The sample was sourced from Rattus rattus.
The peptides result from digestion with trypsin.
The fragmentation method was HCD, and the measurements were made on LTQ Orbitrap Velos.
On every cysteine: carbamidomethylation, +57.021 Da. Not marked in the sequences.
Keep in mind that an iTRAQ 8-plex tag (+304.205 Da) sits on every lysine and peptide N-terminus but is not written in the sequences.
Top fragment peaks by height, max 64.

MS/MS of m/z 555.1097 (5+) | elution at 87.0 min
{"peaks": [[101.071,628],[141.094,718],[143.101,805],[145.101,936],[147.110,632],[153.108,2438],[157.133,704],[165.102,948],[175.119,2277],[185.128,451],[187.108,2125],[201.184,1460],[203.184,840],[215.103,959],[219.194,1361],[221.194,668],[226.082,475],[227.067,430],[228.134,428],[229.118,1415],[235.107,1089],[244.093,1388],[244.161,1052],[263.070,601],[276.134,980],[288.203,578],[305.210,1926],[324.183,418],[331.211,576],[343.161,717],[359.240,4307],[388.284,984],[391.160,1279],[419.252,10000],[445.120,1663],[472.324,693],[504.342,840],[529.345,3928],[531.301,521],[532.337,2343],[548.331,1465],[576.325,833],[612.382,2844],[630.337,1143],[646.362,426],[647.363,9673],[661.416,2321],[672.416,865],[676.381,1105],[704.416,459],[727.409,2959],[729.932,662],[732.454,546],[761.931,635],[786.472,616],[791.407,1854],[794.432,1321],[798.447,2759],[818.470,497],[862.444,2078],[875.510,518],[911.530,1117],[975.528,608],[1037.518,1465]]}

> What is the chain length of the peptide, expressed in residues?
Its length is 19 residues.

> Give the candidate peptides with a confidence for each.
NLDFQDVLDKLADM[Oxidation]GIAIR 0.99

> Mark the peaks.
101.07 -> Imm-Q, 157.13 -> int. LA-CO, 175.12 -> y1, 185.13 -> int. LA, 187.11 -> int. DV-CO, 215.10 -> int. DV, 229.12 -> int. LD, 244.09 -> int. QD, 263.07 -> int. DM[Oxidation], 276.13 -> int. FQ, 288.20 -> y2, 305.21 -> cleaved tag, 343.16 -> int. QDV, 359.24 -> y3, 391.16 -> int. DFQ, 419.25 -> b1, 472.32 -> y4, 504.34 -> a2, 529.35 -> y5, 532.34 -> b2, 548.33 -> int. DK, 612.38 -> y6-CH4SO, 630.34 -> b3-NH3, 647.36 -> b3, 661.42 -> int. LDK, 672.42 -> y10-CH4SO++, 676.38 -> y6, 704.42 -> y10++, 727.41 -> y7-CH4SO, 729.93 -> y11-CH4SO++, 732.45 -> int. DKLA, 761.93 -> y11++, 786.47 -> y12-CH4SO++, 791.41 -> y7, 794.43 -> b4, 798.45 -> y8-CH4SO, 818.47 -> y12++, 862.44 -> y8, 911.53 -> y9-CH4SO, 975.53 -> y9, 1037.52 -> b6

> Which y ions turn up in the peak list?
y1, y2, y3, y4, y5, y6, y7, y8, y9, y10, y11 and y12.